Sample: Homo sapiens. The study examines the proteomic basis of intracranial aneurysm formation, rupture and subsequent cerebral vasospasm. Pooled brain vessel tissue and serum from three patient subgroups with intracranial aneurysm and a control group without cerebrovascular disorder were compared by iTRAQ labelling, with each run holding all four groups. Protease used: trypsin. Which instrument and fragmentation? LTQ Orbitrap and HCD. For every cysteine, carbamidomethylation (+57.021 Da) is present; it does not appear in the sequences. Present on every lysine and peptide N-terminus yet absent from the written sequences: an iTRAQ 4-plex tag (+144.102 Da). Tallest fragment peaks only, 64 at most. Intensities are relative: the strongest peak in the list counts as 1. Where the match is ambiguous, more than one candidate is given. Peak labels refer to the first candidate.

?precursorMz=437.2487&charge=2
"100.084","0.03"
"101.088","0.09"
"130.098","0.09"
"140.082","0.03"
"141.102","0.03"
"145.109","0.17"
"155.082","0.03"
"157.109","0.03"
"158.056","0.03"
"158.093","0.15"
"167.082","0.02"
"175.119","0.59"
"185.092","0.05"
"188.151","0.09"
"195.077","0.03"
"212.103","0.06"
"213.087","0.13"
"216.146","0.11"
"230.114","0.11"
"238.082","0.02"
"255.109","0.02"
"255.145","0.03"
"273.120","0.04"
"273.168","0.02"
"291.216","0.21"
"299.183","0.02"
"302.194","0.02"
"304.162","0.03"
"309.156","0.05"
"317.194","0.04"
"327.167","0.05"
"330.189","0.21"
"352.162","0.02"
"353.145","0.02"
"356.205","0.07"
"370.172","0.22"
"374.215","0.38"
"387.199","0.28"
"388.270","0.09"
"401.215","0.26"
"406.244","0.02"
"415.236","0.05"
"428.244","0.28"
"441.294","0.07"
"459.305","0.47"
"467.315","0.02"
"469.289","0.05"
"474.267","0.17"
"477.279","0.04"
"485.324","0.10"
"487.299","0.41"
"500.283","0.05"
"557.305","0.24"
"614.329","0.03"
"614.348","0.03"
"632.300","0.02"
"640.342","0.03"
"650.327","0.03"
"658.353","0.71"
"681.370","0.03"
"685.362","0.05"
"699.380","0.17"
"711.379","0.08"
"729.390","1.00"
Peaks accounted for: 658.353 y6+; 175.119 y1+; 459.305 a4+; 487.299 b4+; 374.215 b3+; 387.199 y3+; 428.244 precursor-H2O++; 557.305 y5+; 370.172 y3-NH3+; 145.109 whole tag; 699.380 b6+; 158.093 y1-NH3+; 213.087 internal-PD; 216.146 b1+; 188.151 a1+; 356.205 b3-H2O+; 469.289 b4-H2O+; 500.283 y4+; 185.092 internal-PD-CO; 317.194 b2+; 273.120 y2-NH3+; 681.370 b6-H2O+; 640.342 y6-H2O+; 157.109 y1-H2O+; 299.183 b2-H2O+
Best match: ATGIPDR
Match confidence: 99%
Competing matches: -
Modified residues: only the fixed ones
Formula: C34[13C]3H64N11[15N]O12
Calculated mass: 872.4838 Da
Explained intensity: 59%
Cleavages seen: 5 of 6
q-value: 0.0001
Order not fixed by the main ion series: P5-D6